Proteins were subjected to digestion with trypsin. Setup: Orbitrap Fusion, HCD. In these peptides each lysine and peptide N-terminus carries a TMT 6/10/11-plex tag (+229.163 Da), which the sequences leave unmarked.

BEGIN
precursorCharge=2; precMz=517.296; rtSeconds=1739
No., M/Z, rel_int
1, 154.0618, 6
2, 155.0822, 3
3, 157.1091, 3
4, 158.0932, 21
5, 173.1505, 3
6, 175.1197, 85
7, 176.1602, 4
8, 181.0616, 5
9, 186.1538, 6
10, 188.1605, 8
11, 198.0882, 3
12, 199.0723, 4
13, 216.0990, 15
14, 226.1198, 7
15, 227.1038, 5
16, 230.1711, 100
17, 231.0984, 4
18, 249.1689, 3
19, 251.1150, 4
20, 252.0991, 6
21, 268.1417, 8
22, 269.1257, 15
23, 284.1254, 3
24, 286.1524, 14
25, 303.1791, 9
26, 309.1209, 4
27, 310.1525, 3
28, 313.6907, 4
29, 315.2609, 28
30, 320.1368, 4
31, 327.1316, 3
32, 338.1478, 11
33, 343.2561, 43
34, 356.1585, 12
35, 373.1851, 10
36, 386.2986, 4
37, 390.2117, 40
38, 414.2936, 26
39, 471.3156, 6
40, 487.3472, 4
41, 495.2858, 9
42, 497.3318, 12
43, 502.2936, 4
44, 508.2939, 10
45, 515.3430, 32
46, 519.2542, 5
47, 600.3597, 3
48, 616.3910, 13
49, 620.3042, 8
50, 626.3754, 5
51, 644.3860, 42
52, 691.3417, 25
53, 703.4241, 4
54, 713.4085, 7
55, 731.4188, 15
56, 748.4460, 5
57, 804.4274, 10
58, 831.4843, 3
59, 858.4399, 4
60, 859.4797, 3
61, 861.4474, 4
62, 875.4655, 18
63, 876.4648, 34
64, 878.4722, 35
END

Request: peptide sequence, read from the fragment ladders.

Converting the precursor at m/z 517.296 (2+) to neutral mass gives 1032.577 Da.

y ladder as read from the C-terminus, with water plus a proton (19.018) as the base:
y1 175.1197: +156.1019 = R
y2 303.1791: +128.0594 = Q
y3 390.2117: +87.0326 = S
y4 519.2542: +129.0425 = E
y5 620.3042: +101.0500 = T
y6 691.3417: +71.0375 = A
Difference between MH+ and the last y ion: 342.24 = L/I with the terminal +229.16

Starting from a proton (1.007), the b series reads from the N-terminus:
b1 343.2561: +342.2488 = L/I with the terminal +229.16
b2 414.2936: +71.0375 = A
b3 515.3430: +101.0494 = T
b4 644.3860: +129.0430 = E
b5 731.4188: +87.0328 = S
b6 859.4797: +128.0609 = Q
Whole peptide (MH+, less water) minus the last b ion: 156.09 = R

The peptide that matches is LATESQR, with a calculated mass of 1032.577 Da. Telling L from I takes more than these masses.

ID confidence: high
Annotation: y(1)-H2O = 157.1091 | y(1)-NH3 = 158.0932 | y(1) = 175.1197 | int. SQ-H2O = 198.0882 | int. SQ = 216.0990 | tag ion = 230.1711 | int. TE = 231.0984 | y(2)-NH3 = 286.1524 | y(2) = 303.1791 | a(1) = 315.2609 | b(1) = 343.2561 | y(3)-NH3 = 373.1851 | a(2) = 386.2986 | y(3) = 390.2117 | b(2) = 414.2936 | a(3) = 487.3472 | b(3)-H2O = 497.3318 | p-H2O(2+) = 508.2939 | b(3) = 515.3430 | y(4) = 519.2542 | a(4) = 616.3910 | y(5) = 620.3042 | b(4)-H2O = 626.3754 | b(4) = 644.3860 | y(6) = 691.3417 | a(5) = 703.4241 | b(5)-H2O = 713.4085 | b(5) = 731.4188 | a(6) = 831.4843 | b(6) = 859.4797